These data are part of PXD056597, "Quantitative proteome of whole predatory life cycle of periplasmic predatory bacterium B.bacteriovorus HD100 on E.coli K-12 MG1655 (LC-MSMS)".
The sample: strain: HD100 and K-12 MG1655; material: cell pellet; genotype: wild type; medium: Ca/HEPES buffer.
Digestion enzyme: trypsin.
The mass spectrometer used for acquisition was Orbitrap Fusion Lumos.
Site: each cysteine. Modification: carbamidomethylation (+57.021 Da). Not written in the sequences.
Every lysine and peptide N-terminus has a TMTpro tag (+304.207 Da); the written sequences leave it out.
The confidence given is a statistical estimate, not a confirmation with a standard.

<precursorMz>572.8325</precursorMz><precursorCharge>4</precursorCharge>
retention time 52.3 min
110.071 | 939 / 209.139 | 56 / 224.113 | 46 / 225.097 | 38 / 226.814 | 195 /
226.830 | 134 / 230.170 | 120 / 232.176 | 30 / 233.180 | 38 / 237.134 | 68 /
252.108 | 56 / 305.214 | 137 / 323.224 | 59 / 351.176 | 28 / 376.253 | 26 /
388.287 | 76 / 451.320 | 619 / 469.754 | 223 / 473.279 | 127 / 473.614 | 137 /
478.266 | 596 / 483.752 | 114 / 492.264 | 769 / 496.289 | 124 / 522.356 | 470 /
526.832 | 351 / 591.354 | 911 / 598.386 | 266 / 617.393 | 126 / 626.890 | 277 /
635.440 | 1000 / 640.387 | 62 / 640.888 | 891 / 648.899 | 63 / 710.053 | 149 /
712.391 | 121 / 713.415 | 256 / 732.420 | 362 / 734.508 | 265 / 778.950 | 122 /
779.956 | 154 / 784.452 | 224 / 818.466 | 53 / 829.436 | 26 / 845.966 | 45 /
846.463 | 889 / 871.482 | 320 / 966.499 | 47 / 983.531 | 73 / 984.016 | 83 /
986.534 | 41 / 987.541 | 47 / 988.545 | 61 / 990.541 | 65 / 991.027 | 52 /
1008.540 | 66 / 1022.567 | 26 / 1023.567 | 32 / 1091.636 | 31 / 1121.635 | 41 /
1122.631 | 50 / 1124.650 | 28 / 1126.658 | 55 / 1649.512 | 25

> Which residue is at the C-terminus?
Lysine, K.

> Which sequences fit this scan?
IKSDEVHSADFK [99%]

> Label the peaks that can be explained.
y1 451.320
y2 598.386
y3 713.415
y4 784.452
y5 871.482
y6 1008.540
b4^2 526.832
b5^2 591.354
b6^2 640.888
b7^3 473.279
b10^2 845.966
imm H 110.071
whole tag 305.214
b7^3 isotope 473.614

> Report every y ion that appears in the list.
y1, y2, y3, y4, y5 and y6.

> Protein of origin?
DUF429 domain-containing protein (Bd1028, Q6MP38), residues 80 to 91.

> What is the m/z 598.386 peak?
The peak at m/z 598.386 belongs to y2, i.e. the last 2 residues (FK), charge 1+.

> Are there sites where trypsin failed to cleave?
It contains 1, located after K2.